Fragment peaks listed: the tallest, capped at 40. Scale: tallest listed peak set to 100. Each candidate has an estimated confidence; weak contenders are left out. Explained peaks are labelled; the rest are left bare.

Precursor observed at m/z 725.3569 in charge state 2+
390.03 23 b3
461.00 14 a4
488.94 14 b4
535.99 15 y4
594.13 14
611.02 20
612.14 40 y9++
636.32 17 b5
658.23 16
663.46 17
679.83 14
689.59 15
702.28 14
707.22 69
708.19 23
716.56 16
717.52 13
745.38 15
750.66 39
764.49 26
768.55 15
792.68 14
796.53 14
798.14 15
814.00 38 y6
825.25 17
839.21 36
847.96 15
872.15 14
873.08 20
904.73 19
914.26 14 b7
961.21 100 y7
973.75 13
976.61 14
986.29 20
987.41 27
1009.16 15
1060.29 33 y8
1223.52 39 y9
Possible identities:
1. LLYVFDYMTER (secure, 99%)
PTMs: none
Chemical formula: C68H100N14O19S
Monoisotopic mass: 1448.7010 Da
Share of listed intensity explained: 37%
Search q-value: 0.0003
Observed mass: 1448.699 Da

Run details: Peptides were produced with trypsin as the protease. Instrument: Orbitrap Fusion Lumos; fragmentation: CID. Expect fragment mass errors of up to 0.5 m/z.